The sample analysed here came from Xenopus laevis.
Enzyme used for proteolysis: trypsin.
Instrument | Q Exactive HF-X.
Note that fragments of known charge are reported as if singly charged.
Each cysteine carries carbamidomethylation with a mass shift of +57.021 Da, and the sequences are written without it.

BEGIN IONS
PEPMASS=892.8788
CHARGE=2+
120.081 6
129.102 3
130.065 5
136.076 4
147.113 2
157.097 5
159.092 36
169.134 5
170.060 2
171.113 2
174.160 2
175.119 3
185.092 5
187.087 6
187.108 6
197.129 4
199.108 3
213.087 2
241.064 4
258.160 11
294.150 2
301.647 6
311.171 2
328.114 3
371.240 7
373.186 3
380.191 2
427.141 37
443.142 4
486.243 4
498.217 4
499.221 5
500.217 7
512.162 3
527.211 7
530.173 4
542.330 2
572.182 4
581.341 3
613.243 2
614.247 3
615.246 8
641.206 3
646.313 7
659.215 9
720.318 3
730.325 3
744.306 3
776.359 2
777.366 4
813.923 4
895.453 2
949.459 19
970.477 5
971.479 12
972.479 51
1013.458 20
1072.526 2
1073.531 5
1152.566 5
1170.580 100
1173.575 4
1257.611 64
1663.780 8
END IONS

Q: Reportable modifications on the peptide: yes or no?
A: Yes, the peptide has oxidation on M13.

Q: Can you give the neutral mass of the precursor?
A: Taking the proton mass 1.00728 off the m/z and then multiplying by 2 gives 1783.743 Da.

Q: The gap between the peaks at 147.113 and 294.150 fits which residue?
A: The peaks are 147.037 apart, matching methionine (M) with oxidation with residue mass 147.035.

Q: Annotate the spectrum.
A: 147.11 y1 +K | 294.15 y2 +M(ox) | 730.33 y5 +CYL | 1013.46 y7 +PW | 185.09 b2 +SP | 530.17 b5 +DDD | 659.22 b6 +E | 129.10 y1-18 | 949.46 y7-64 | 512.16 b5-18 | 641.21 b6-18 | 157.10 a2 | 136.08 Imm-Y | 159.09 Imm-W

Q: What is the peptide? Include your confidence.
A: SPDDDEIPWCYLM(ox)K, probability 0.99

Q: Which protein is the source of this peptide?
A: Hepatocyte growth factor activator (hgfac.L, A0A974DXW0), residues 290 to 303.

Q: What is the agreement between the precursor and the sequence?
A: Error in ppm: -0.2 (calculated m/z 892.8789).

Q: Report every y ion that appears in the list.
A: y1, y2, y5 and y7.

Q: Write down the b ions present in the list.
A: b2, b5 and b6.